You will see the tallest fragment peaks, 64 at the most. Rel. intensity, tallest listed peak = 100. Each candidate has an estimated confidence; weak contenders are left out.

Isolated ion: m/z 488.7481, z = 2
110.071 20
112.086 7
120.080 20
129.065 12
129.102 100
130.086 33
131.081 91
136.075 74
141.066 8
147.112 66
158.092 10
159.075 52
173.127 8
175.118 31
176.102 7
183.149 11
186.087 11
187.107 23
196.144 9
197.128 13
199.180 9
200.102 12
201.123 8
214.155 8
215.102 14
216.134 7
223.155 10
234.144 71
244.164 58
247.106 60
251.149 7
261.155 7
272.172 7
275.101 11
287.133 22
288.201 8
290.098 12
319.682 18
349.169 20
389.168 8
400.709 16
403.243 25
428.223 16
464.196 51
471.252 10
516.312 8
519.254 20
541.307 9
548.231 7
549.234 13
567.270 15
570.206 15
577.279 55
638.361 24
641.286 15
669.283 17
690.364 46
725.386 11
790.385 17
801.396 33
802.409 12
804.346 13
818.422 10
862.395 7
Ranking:
1. SAQLIDDSK: 0.99
PTMs: none | Chemical formula: C40H69N11O17 | Monoisotopic mass: 975.4873 Da | Precursor neutral mass: 975.482 Da | Cleavage: one end was not made by the enzyme
Peak assignments: 147.112 = y_1 | 234.144 = y_2 | 349.169 = y_3 | 464.196 = y_4 | 577.279 = y_5 | 690.364 = y_6 | 818.422 = y_7 | 159.075 = b_2 | 287.133 = b_3 | 129.102 = y_1-H2O | 130.086 = y_1-NH3 | 216.134 = y_2-H2O | 801.396 = y_7-NH3 | 400.709 = y_7-H2O^2 | 141.066 = b_2-H2O | 131.081 = a_2 | 200.102 = internal AQ

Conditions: Peptides were generated by digestion with trypsin. Spectra were recorded on Orbitrap Exploris 480 using HCD fragmentation.